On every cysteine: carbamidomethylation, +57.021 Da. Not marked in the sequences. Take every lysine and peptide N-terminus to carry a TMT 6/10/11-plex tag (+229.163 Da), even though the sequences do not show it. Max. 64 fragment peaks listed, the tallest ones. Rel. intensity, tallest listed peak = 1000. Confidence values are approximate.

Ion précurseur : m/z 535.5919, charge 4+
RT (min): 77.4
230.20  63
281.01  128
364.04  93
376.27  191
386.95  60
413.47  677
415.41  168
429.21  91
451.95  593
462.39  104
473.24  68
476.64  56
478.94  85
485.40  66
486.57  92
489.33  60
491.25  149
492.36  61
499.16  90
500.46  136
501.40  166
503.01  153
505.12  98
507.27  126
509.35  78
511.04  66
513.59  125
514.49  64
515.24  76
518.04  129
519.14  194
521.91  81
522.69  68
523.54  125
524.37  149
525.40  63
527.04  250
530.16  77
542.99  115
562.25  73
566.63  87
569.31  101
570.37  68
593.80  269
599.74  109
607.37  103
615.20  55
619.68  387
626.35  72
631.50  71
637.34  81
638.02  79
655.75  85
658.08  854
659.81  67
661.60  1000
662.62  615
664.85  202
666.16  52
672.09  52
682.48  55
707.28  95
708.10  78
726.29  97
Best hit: LKSDVALEVPPKR (prob. 50%) or RLKSDVALEVPPK (prob. 30%)
Different peptides fit this precursor.
Ions assigned (top candidate): 658.08 (b8^2+), 413.47 (y9^3+ or y5^2+), 451.95 (b4^2+ or y10^3+), 619.68 (y9^2+), 501.40 (b5^2+), 726.29 (y4), 682.48 (b2-H2O)

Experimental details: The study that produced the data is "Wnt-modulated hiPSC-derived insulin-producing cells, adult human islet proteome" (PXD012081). Organism(s): Homo sapiens. The sample: run type: fraction series; material: hiPSC-derived pancreatic endocrine cells and adult pancreatic islets (mixed in TMT pool); extract: basic pH reversed-phase peptide fraction. The enzyme used for digestion was trypsin. How were the spectra acquired? On Orbitrap Fusion, using CID. MS2 resolution: low (0.5 m/z tolerance).